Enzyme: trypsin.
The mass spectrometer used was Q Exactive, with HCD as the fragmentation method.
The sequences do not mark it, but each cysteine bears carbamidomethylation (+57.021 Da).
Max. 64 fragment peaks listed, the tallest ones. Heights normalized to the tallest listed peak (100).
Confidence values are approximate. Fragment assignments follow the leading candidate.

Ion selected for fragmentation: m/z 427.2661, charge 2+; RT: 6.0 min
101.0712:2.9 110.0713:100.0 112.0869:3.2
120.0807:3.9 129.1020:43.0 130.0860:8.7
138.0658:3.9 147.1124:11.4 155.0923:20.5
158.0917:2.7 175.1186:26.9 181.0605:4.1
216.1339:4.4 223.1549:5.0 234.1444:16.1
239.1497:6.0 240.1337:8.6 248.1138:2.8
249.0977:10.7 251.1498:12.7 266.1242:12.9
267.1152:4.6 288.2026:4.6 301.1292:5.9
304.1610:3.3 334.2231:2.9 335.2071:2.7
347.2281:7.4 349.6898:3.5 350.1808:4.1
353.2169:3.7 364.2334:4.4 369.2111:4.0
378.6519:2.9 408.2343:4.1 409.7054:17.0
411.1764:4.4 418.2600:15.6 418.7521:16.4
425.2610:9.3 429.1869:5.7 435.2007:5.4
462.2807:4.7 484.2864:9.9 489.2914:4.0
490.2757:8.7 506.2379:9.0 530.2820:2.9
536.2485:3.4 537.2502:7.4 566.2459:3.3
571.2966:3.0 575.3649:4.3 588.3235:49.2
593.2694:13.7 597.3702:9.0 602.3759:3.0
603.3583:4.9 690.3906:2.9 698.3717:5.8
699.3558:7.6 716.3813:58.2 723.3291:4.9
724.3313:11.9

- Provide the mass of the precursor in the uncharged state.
  The expression (m/z − 1.00728) × 2 evaluates to 852.518 Da.

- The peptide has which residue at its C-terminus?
  Lysine, symbol K.

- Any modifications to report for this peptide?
  No modifications to list.

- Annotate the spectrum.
  147.1124 → y1
234.1444 → y2
347.2281 → y3
484.2864 → y4
597.3702 → y5
129.1020 → y1-18
130.0860 → y1-17
216.1339 → y2-18
239.1497 → b2-18
240.1337 → b2-17
353.2169 → b3-17
489.2914 → b4-18
490.2757 → b4-17
602.3759 → b5-18
603.3583 → b5-17
690.3906 → b6-17
101.0712 → a1
418.2600 → precursor-18^2
418.7521 → precursor-17^2
364.2334 → int. IHI
110.0713 → immonium H

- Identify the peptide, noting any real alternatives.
  1. QKIHISK (0.99)

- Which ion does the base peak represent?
  You are looking at immonium H at m/z 110.0713, which corresponds to the immonium ion of histidine.

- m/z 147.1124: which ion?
  The ion observed at m/z 147.1124 is y1. It represents the last residue (K), charge 1+.

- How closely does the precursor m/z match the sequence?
  The deviation from the calculated m/z of 427.2663 is -0.6 ppm.